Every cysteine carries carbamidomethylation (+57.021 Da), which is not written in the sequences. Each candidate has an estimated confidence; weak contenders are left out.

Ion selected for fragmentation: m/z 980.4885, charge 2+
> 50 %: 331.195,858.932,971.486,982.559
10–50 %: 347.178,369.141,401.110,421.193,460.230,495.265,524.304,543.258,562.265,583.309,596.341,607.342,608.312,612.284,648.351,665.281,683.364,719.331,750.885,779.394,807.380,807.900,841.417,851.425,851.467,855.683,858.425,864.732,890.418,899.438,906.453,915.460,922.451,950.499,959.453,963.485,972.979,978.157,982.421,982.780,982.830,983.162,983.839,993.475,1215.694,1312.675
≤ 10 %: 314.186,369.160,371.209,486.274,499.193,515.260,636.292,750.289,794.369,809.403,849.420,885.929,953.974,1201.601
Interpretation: MITNTSLEYKGDLYPSK
Probability: 0.99
Modifications: none; Precursor error: -1.8 ppm; Intensity explained: 36%; Bond coverage: 8 of 16; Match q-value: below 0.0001; Measured neutral mass: 1958.962 Da; Order taken from the database: M1-I2, T5-S6, L7-E8, Y9-K10, G11-D12, L13-Y14, P15-K17
Matched peaks:
331.195: y_3
607.342: y_5
779.394: y_7
1312.675: y_11
750.885: y_13(2+)
807.900: y_14(2+)
858.425: y_15(2+)
460.230: b_4
890.418: b_8
849.420: y_15-H2O(2+)
906.453: y_16-NH3(2+)
543.258: b_5-H2O
971.486: prec-H2O(2+)
858.932: y_15(2+) isotope

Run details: Sampled organism(s): Flavobacterium sp. F52. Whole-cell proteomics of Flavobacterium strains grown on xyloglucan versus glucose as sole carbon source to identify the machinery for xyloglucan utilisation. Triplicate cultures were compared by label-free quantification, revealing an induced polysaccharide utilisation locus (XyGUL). The sample: strain: DSM2064 (UW101); material: whole cells; medium: minimal A medium with glucose. Digested with trypsin. The instrument in this experiment was Orbitrap Fusion.